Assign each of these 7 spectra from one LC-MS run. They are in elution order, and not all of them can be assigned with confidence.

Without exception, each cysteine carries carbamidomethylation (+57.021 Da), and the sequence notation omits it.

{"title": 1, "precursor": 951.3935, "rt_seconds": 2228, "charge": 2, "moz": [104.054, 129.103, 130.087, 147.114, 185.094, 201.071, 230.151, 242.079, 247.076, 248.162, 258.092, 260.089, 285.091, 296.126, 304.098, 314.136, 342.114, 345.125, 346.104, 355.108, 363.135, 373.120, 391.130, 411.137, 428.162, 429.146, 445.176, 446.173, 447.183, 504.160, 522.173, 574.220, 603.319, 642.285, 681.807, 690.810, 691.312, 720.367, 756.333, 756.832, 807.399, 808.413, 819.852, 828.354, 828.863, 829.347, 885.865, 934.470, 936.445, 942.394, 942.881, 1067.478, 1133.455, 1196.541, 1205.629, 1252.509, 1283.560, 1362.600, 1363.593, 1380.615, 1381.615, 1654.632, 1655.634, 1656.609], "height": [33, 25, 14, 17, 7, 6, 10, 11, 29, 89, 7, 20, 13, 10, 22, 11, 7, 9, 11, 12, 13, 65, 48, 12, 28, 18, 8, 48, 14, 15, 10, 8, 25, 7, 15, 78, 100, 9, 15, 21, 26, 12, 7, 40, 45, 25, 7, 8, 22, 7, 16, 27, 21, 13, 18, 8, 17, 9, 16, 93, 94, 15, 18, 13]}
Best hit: MDGSMPSEMESSRNDTK
Match probability: 0.99
Order taken from the database: S7-E8, S12-D15
Fragment annotation: y1 147.114 | y2 248.162 | y6 720.367 | y7 807.399 | y8 936.445 | y9 1067.478 | y11 1283.560 | y11^2 642.285 | y12 1380.615 | y12^2 690.810 | y13^2 756.333 | y15^2 828.354 | y16^2 885.865 | b2 247.076 | b3 304.098 | b4 391.130 | b5 522.173 | b15 1654.632 | y1-H2O 129.103 | y1-NH3 130.087 | y2-H2O 230.151 | y12-H2O 1362.600 | y12-NH3 1363.593 | y12-H2O^2 681.807 | y15-NH3^2 819.852 | b4-H2O 373.120 | b5-H2O 504.160 | a4 363.135 | prec-H2O^2 942.394 | prec-NH3^2 942.881 | internal-PS 185.094 | internal-DGS-H2O 242.079 | internal-DGS 260.089 | internal-PSE-H2O 296.126 | internal-PSE 314.136 | internal-MPSE 445.176 | internal-PSEME 574.220 | imm M 104.054 | y12^2 13C 691.312 | y13^2 13C 756.832 | y15^2 13C 828.863 | y12 13C 1381.615 | b15 13C 1655.634

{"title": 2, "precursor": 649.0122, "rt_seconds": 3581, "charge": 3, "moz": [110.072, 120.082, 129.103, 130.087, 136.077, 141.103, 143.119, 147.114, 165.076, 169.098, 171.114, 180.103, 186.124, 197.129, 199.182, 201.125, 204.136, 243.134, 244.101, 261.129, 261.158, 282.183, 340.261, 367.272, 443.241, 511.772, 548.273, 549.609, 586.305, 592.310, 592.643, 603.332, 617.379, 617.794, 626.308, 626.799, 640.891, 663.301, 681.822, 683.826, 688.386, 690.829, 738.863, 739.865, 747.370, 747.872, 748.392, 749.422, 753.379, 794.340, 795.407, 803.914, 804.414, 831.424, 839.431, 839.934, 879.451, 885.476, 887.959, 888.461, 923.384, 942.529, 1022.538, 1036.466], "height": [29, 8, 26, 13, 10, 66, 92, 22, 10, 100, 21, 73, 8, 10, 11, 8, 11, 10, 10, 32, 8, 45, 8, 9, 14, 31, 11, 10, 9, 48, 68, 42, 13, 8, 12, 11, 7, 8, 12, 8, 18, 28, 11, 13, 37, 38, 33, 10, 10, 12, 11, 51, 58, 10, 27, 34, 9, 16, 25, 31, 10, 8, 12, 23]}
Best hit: GIPALIENDHHMNSIRK
Match probability: 0.99
From protein: Glycogen debranching enzyme (AGL, P35573)
Position in protein: 270-286
Order taken from the database: G1-I2, N8-D9, H11-M12, N13-R16
Fragment annotation: y1 147.114 | y5 617.379 | y7 885.476 | y7^2 443.241 | y8 1022.538 | y8^2 511.772 | y10^2 626.308 | y11^2 690.829 | y12^2 747.370 | y13^2 803.914 | y14^2 839.431 | y15^2 887.959 | y15^3 592.310 | b2 171.114 | y1-H2O 129.103 | y1-NH3 130.087 | y10-NH3^2 617.794 | y11-H2O^2 681.822 | y12-NH3^2 738.863 | y13-NH3^2 795.407 | y15-NH3^2 879.451 | a2 143.119 | internal-IPA 282.183 | imm H 110.072 | y15^3 13C 592.643 | y12^2 13C 747.872 | y13^2 13C 804.414 | y14^2 13C 839.934 | y15^2 13C 888.461

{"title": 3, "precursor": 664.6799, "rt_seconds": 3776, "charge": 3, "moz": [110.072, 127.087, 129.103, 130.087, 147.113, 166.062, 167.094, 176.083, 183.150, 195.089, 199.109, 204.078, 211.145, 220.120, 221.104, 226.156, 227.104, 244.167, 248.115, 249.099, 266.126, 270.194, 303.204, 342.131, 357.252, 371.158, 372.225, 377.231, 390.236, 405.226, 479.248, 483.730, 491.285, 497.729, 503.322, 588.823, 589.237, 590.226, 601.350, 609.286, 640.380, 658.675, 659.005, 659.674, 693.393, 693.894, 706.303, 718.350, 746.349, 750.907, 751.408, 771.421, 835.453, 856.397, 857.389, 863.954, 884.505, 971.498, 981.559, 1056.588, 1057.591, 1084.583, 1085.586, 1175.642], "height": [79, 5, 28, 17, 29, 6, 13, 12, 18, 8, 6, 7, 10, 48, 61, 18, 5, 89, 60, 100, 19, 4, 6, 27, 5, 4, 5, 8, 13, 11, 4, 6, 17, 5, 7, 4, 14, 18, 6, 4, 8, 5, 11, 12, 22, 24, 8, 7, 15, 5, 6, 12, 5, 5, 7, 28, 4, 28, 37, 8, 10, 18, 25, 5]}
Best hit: QHPEDPIGHPIMHLSGVK
Match probability: 0.99
From protein: Aldehyde oxidase (AOX1, Q06278)
Position in protein: 574-591
Order taken from the database: Q1-H2, P3-E4, P6-I7, G8-H9, G16-V17
Fragment annotation: y1 147.113 | y3 303.204 | y4 390.236 | y5 503.322 | y6 640.380 | y7 771.421 | y8 884.505 | y9 981.559 | y9^2 491.285 | y11 1175.642 | y13^2 693.393 | y14^2 750.907 | y16^2 863.954 | b2 266.126 | y1-H2O 129.103 | y1-NH3 130.087 | y4-H2O 372.225 | b2-H2O 248.115 | b2-NH3 249.099 | b5-H2O 589.237 | b5-NH3 590.226 | b8-H2O 856.397 | b8-NH3 857.389 | b9-NH3^2 497.729 | prec-H2O^3 658.675 | prec-NH3^3 659.005 | internal-GH-CO 167.094 | internal-PI-CO 183.150 | internal-GH 195.089 | internal-PE-CO 199.109 | internal-PI 211.145 | internal-PE 227.104 | internal-PED 342.131 | internal-PIGH 405.226 | internal-HPIM 479.248 | internal-PEDPIG 609.286 | imm H 110.072 | y13^2 13C 693.894 | y14^2 13C 751.408

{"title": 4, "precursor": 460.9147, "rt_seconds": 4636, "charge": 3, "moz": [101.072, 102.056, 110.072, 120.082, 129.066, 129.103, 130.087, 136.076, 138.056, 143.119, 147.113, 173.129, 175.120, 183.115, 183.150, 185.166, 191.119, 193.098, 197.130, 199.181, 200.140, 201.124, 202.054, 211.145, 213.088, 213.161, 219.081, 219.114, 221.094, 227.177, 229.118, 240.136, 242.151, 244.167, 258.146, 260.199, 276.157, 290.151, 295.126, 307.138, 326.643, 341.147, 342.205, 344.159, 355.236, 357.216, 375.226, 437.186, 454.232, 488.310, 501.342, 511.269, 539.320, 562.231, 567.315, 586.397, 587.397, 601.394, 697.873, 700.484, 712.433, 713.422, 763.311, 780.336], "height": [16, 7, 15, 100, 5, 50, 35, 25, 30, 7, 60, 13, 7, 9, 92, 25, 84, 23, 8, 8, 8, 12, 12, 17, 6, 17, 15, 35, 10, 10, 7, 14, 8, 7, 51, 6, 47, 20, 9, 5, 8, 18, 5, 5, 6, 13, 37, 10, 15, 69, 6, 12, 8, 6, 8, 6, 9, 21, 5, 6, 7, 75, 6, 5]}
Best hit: AFAM[Oxidation]TNQILVEK
Match probability: 0.99
From protein: Carbamoyl-phosphate synthase [ammonia], mitochondrial (CPS1, P31327)
Position in protein: 613-624
Order taken from the database: A1-F2, T5-Q7
Fragment annotation: y1 147.113 | y2 276.157 | y3 375.226 | y4 488.310 | y5 601.394 | b2 219.114 | b3 290.151 | b4 437.186 | b7 780.336 | y1-H2O 129.103 | y1-NH3 130.087 | y2-H2O 258.146 | y3-H2O 357.216 | y6-NH3 712.433 | b7-NH3 763.311 | a2 191.119 | internal-LV-CO 185.166 | internal-IL-CO 199.181 | internal-VE-CO 201.124 | internal-LV 213.161 | internal-AM[Oxidation] 219.081 | internal-IL 227.177 | internal-VE 229.118 | internal-QI 242.151 | internal-LVE 342.205 | internal-TNQ 344.159 | internal-QIL 355.236 | imm Q 101.072 | imm E 102.056 | imm F 120.082

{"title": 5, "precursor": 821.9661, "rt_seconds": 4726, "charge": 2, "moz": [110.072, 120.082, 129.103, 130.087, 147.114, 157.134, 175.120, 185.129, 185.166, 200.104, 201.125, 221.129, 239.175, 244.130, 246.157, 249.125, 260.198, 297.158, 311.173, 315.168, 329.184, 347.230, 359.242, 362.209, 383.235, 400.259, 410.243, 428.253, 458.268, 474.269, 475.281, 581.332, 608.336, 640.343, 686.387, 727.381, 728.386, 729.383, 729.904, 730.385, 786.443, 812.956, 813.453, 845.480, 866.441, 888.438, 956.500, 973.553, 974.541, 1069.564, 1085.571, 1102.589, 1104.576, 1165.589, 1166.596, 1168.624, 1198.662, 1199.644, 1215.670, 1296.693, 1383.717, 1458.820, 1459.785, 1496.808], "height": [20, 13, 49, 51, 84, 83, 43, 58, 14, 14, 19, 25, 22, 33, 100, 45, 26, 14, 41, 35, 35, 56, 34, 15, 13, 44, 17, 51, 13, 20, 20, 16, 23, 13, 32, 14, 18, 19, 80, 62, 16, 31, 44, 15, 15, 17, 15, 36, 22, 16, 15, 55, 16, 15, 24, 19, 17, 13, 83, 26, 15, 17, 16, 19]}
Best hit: ALSGVLEQDRVQSLK
Match probability: 0.99
From protein: HBS1-like protein (HBS1L, Q9Y450)
Position in protein: 115-129
Order taken from the database: D9-R10
Fragment annotation: y1 147.114 | y2 260.198 | y3 347.230 | y4 475.281 | y7 845.480 | y8 973.553 | y9 1102.589 | y10 1215.670 | y10^2 608.336 | y12^2 686.387 | y13 1458.820 | y13^2 729.904 | y14^2 786.443 | b2 185.129 | b4 329.184 | b5 428.253 | b10 1069.564 | b11 1168.624 | b12 1296.693 | b13 1383.717 | b14 1496.808 | y1-H2O 129.103 | y1-NH3 130.087 | y4-NH3 458.268 | y9-NH3 1085.571 | y10-NH3 1198.662 | b4-H2O 311.173 | b5-H2O 410.243 | b12-NH3^2 640.343 | a2 157.134 | a5 400.259 | prec-H2O^2 812.956 | prec-NH3^2 813.453 | internal-LS 201.125 | internal-SGV 244.130 | internal-VQS-H2O 297.158 | internal-VQS 315.168

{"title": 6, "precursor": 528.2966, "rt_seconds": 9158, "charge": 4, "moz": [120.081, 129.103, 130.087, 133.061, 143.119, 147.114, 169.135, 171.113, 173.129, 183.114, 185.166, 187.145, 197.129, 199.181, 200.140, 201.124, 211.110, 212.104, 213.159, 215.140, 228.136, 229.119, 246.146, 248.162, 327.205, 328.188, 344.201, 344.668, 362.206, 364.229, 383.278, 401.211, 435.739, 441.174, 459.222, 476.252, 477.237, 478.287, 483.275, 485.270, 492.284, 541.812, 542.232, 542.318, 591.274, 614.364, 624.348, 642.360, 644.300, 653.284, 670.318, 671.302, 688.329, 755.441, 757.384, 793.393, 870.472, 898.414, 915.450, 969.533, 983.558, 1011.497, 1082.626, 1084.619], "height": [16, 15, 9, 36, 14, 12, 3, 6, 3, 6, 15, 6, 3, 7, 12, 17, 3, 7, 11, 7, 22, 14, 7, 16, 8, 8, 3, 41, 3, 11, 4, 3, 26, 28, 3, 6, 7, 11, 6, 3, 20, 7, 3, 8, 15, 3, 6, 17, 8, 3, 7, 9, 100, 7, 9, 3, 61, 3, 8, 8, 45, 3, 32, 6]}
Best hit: LIRDGSIDLVINLPN[Deamidated]NNTK
Match probability: 0.70
Close rivals: LIRDGSIDLVINLPNN[Deamidated]NTK, 0.25; LIRDGSIDLVINLPNNN[Deamidated]TK, 0.05
Same sequence; the site is what is uncertain.
From protein: Carbamoyl-phosphate synthase [ammonia], mitochondrial (CPS1, P31327)
Position in protein: 1426-1444
Fragment annotation, assuming the first: y1 147.114 | y2 248.162 | y3 362.206 | y4 476.252 | y5 591.274 | y6 688.329 | y6^2 344.668 | y7^2 401.211 | y8 915.450 | b3 383.278 | b6 642.360 | b7 755.441 | b8 870.472 | b8^2 435.739 | b9 983.558 | b9^2 492.284 | b10 1082.626 | b10^2 541.812 | y1-H2O 129.103 | y1-NH3 130.087 | y4-NH3 459.222 | y6-H2O 670.318 | y6-NH3 671.302 | b6-H2O 624.348 | b9-H2O^2 483.275 | a2 199.181 | a6 614.364 | internal-SI-CO 173.129 | internal-SI-H2O 183.114 | internal-LV-CO 185.166 | internal-IN-CO 200.140 | internal-SI 201.124 | internal-LV 213.159 | internal-IN 228.136 | internal-ID 229.119 | internal-VIN 327.205 | internal-DLV 328.188 | internal-PN[Deamidated]NN 441.174 | b10^2 13C 542.318

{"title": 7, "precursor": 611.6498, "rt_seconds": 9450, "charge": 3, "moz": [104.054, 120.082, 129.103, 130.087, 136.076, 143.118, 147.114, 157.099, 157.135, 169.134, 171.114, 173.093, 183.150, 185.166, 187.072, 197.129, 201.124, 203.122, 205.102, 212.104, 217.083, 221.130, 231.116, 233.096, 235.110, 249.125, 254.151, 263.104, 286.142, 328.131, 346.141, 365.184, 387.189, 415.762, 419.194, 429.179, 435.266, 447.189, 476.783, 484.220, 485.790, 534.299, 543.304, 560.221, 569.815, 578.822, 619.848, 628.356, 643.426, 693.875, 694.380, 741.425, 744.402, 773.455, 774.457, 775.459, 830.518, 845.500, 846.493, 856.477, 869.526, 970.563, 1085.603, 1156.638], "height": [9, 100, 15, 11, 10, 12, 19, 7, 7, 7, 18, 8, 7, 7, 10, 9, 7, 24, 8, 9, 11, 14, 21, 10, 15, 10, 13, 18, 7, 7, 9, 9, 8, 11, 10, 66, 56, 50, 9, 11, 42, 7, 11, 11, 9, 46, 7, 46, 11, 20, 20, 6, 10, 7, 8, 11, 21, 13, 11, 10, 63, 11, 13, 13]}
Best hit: [Gln->pyro-Glu]-QSFTMVADTPENLRLK
Match probability: 0.99
From protein: LIM and SH3 domain protein 1 (LASP1, Q14847)
Position in protein: 60-75
Order taken from the database: Q1-F3, P10-E11, N12-L15
Fragment annotation: y1 147.114 | y5 643.426 | y7 869.526 | y7^2 435.266 | y8^2 485.790 | y9 1085.603 | y9^2 543.304 | y10 1156.638 | y10^2 578.822 | y11^2 628.356 | y12^2 693.875 | y13^2 744.402 | b3 346.141 | b4 447.189 | y1-H2O 129.103 | y1-NH3 130.087 | y8-H2O^2 476.783 | y9-H2O^2 534.299 | y10-H2O^2 569.815 | y11-NH3^2 619.848 | b3-H2O 328.131 | b4-H2O 429.179 | b5-H2O 560.221 | a4 419.194 | internal-VA-CO 143.118 | internal-VA 171.114 | internal-AD 187.072 | internal-MV-CO 203.122 | internal-TM-CO 205.102 | internal-DT 217.083 | internal-FT-CO 221.130 | internal-MV 231.116 | internal-TM 233.096 | internal-SF 235.110 | internal-FT 249.125 | internal-VAD 286.142 | internal-VADT 387.189 | imm M 104.054 | imm F 120.082 | y12^2 13C 694.380

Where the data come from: Sampled organism(s): Homo sapiens. Experimental condition: method: Q Exactive, LC-MS/MS. The peptides result from digestion with trypsin. Fragmentation method: HCD.